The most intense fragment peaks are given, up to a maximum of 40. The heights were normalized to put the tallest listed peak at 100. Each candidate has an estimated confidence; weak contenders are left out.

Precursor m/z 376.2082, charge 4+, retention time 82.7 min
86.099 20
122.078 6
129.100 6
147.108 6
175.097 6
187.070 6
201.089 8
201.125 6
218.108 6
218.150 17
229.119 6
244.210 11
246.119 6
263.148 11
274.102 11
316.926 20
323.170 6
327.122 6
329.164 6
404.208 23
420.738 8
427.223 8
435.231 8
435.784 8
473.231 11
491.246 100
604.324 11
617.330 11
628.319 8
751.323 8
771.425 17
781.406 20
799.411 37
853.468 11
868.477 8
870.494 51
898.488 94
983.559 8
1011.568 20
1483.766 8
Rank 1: RTNRPSSVISGEAK
Match probability: 90%
Modifications: none | Theoretical neutral mass: 1500.8009 Da | Mass error: +1.9 ppm | Backbone bonds with an ion: 6 of 13 | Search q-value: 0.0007
Explained peaks: immonium L/I (86.099), y1-H2O+ (129.100), y1+ (147.108), internal-GE (187.070), internal-EA (201.089), y2-NH3+ (201.125), y2+ (218.150), y5++ (246.119), internal-SGE (274.102), y4+ (404.208), y5-H2O+ (473.231), y5+ (491.246), y6+ (604.324), a7+ (771.425), b7-H2O+ (781.406), b7+ (799.411), a8+ (870.494), b8+ (898.488), a9+ (983.559), b9+ (1011.568)

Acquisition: Experimental condition: organism: Helicobacter pylori. Proteolysis was carried out with trypsin.